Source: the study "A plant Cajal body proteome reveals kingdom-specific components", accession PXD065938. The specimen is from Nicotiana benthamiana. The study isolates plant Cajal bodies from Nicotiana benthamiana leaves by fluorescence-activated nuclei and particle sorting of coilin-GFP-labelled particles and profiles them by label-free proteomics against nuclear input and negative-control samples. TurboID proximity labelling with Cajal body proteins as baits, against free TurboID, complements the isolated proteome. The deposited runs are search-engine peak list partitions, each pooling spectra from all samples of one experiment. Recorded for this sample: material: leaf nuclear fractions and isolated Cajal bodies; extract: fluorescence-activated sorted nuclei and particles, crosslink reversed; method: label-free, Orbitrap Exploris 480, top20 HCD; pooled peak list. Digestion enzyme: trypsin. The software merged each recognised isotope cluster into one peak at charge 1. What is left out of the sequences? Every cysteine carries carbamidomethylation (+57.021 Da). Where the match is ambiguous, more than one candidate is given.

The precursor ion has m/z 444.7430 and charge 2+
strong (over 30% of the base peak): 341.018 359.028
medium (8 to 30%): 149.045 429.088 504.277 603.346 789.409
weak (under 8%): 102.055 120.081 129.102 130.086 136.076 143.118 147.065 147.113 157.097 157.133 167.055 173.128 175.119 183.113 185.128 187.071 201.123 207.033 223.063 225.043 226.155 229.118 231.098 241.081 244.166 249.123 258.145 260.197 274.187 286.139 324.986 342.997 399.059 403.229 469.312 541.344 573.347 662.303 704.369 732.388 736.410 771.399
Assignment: VGEVTEVR [0.99]
PTMs: none | Calculated monoisotopic mass: 887.4712 Da | Measured neutral mass: 887.471 Da
Fragment assignments:
* 789.409 = y7
* 504.277 = y4
* 603.346 = y5
* 732.388 = y6
* 286.139 = b3
* 157.097 = b2
* 274.187 = y2
* 102.055 = imm E
* 175.119 = y1
* 129.102 = a2
* 403.229 = y3
* 771.399 = y7-H2O
* 258.145 = a3